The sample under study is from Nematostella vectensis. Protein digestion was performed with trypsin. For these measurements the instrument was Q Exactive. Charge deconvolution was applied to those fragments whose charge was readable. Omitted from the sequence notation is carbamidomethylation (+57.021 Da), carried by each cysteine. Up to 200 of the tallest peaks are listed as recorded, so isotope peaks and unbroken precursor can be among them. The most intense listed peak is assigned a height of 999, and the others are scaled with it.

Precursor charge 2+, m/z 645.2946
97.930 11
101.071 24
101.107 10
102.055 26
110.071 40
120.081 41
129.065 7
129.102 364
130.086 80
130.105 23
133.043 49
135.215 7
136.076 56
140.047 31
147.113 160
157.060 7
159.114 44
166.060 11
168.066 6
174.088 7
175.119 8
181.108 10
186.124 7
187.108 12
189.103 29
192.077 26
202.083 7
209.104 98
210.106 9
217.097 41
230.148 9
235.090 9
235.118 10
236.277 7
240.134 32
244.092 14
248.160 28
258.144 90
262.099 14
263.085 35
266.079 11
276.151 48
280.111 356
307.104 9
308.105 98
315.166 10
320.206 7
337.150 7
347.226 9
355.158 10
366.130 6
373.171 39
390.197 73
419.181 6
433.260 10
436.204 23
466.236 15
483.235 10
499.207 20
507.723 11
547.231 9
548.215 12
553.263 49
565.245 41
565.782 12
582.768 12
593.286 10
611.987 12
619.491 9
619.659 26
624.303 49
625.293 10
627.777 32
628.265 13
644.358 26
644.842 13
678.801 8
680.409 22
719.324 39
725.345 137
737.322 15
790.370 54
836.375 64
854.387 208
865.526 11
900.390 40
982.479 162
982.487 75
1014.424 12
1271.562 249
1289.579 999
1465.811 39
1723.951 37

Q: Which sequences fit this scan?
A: CFKETAYNEK 99%

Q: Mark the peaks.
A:
147.113: y1
276.151: y2
390.197: y3
553.263: y4
624.303: y5
725.345: y6
854.387: y7
982.487: y8
308.105: b2
436.204: b3
565.245: b4
737.322: b6
900.390: b7
1014.424: b8
507.723: b8++
129.102: y1-H2O
130.086: y1-NH3
258.144: y2-H2O
373.171: y3-NH3
836.375: y7-H2O
483.235: y8-NH3++
419.181: b3-NH3
547.231: b4-H2O
548.215: b4-NH3
719.324: b6-H2O
499.207: b8-NH3++
133.043: a1
280.111: a2
1289.579: prec
244.092: int NE
101.107: Imm-K
102.055: Imm-E
120.081: Imm-F
136.076: Imm-Y
130.105: y1-H2O isotope

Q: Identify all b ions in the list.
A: b2, b3, b4, b6, b7 and b8.